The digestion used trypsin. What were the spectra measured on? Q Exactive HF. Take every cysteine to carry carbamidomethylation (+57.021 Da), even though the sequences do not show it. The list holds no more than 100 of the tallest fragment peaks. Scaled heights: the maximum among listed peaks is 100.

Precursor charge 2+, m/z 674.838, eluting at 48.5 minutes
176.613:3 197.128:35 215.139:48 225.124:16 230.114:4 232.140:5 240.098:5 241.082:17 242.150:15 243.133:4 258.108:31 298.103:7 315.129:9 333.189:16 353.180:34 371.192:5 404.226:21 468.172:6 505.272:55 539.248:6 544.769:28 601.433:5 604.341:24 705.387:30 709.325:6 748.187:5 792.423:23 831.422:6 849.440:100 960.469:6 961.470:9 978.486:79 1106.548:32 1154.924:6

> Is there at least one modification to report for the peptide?
No.

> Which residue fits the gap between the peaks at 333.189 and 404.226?
The step is 71.037; alanine (A) has residue mass 71.037 and matches it.

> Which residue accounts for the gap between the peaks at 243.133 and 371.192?
The gap equals 128.059 and corresponds to glutamine (Q), which has a residue mass of 128.059.

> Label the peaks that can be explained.
| m/z | ion |
|---|---|
| 232.140 | y2+ +GR |
| 333.189 | y3+ +T |
| 404.226 | y4+ +A |
| 505.272 | y5+ +T |
| 604.341 | y6+ +V |
| 705.387 | y7+ +T |
| 792.423 | y8+ +S |
| 849.440 | y9+ +G |
| 978.486 | y10+ +E |
| 1106.548 | y11+ +Q |
| 243.133 | b2+ +EI |
| 371.192 | b3+ +Q |
| 831.422 | y9-H2O+ |
| 960.469 | y10-H2O+ |
| 961.470 | y10-NH3+ |
| 544.769 | y11-H2O++ |
| 225.124 | b2-H2O+ |
| 353.180 | b3-H2O+ |
| 539.248 | b5-H2O+ |
| 215.139 | a2+ |
| 230.114 | int ATG |
| 240.098 | int QE-H2O |
| 242.150 | int IQ |
| 258.108 | int QE |
| 315.129 | int QEG |

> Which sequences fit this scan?
EIQEGSTVTATGR 99%

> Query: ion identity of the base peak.
At m/z 849.440 the ion is y9+, which denotes the last 9 residues (GSTVTATGR), charge 1+.

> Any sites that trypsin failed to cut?
There are none.

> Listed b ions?
b2 and b3.